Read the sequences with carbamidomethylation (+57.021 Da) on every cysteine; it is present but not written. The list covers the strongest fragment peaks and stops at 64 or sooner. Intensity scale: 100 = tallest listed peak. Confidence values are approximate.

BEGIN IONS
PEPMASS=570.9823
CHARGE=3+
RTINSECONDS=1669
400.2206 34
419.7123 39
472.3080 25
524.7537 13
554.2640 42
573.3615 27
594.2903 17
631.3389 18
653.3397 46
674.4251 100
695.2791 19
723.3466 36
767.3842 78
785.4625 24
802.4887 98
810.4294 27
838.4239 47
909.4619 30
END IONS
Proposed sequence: GRPENVNAAQTTLLAR
Conf.: very likely
Modified residues: none
Chemical formula: C71H123N25O24
Precursor error: +4.5 ppm
Explained intensity: 74%
Backbone bonds with an ion: 6 of 15
Protein: Fructose-bisphosphate aldolase 2, chloroplastic (FBA2, Q944G9)
Protein positions: 351-366
Taxon: Arabidopsis thaliana
Observed mass: 1709.925 Da
Termini: one end was not made by the enzyme
Residues whose order the peaks leave open: G1-N5, T11-R16
Annotation: 674.4251 (y6) | 802.4887 (y7) | 767.3842 (b7) | 838.4239 (b8) | 653.3397 (b6) | 554.2640 (b5) | 419.7123 (b8++) | 909.4619 (b9) | 810.4294 (a8) | 785.4625 (y7-NH3)

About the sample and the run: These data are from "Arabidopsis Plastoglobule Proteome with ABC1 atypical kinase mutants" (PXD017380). The biological source of the sample is Arabidopsis thaliana. The sample: strain: Col-0; time: 2.5 weeks growth; medium: soil, 16 hour photoperiod. The enzyme used for digestion was trypsin. Source instrument: Q Exactive.